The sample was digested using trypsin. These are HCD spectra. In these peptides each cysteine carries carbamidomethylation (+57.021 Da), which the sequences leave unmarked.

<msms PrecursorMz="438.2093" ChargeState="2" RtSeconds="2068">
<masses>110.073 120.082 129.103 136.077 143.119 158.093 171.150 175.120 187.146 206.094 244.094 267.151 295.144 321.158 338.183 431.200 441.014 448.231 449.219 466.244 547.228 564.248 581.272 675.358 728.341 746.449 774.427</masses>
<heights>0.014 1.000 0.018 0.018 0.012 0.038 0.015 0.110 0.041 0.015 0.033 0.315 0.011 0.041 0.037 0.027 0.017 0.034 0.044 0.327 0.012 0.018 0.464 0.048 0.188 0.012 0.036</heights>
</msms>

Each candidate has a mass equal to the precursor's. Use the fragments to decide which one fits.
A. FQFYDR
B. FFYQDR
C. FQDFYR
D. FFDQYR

Choice D (FFDQYR).

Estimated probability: 99%
What each peak is:
F immonium: 120.082
Y immonium: 136.077
y1-NH3: 158.093
y1: 175.120
internal DQ: 244.094
a2: 267.151
b2: 295.144
y2-NH3: 321.158
y2: 338.183
y3-H2O: 448.231
y3-NH3: 449.219
y3: 466.244
y4-NH3: 564.248
y4: 581.272
y5: 728.341